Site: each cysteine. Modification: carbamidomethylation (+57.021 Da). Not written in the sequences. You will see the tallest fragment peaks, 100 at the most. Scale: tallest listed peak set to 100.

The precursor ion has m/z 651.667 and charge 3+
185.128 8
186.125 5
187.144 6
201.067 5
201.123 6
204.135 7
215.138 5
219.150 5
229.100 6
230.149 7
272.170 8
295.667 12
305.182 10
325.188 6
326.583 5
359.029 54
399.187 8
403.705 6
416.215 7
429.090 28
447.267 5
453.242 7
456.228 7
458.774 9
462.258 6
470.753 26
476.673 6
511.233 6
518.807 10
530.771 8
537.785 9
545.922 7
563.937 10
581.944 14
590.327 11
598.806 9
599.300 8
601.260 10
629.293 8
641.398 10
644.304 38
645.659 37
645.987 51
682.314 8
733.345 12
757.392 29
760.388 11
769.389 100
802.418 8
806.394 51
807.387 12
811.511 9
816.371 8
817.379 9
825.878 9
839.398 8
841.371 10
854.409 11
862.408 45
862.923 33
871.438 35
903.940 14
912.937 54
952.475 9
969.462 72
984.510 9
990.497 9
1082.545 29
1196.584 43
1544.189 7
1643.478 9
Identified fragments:
- 204.135: y2
- 305.182: y3
- 590.327: y5
- 295.667: y5^2
- 806.394: y7
- 403.705: y7^2
- 969.462: y8
- 1082.545: y9
- 1196.584: y10
- 598.806: y10^2
- 769.389: y13^2
- 862.408: y15^2
- 912.937: y16^2
- 230.149: b2
- 416.215: b4
- 644.304: b6
- 757.392: b7
- 871.438: b8
- 984.510: b9
- 760.388: b13^2
- 903.940: b16^2
- 186.125: y2-H2O
- 399.187: b4-NH3
- 854.409: b8-NH3
- 645.659: precursor-H2O^3
- 645.987: precursor-NH3^3
- 229.100: PM internal
- 456.228: PMIN internal
First choice: KTGQ(+0.98)PMINLYTDRETGK
Confidence in the match: firm, 99%
Modified residues: deamidation on Q4
Molecular formula: C83H137N23O29S
Theoretical neutral mass: 1951.9673 Da
Intensity explained: 61%
Cleavages seen: 13 of 16
Source protein: RNA-binding protein FUS (FUS, P35637)
Position in protein: 316-332
Organism: Homo sapiens
Order not fixed by the main ion series: G3-Q4, P5-M6, T11-D12

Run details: The material is from Homo sapiens. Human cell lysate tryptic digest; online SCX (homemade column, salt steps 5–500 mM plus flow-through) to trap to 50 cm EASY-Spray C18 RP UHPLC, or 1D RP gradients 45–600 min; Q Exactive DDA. The sample: run type: fraction series; material: cell lysate tryptic digest; method: 2D SCX-RP UHPLC-MS/MS, long gradients; fraction: SCX 100 mM salt step. Digest: trypsin. Ion dissociation was performed by HCD.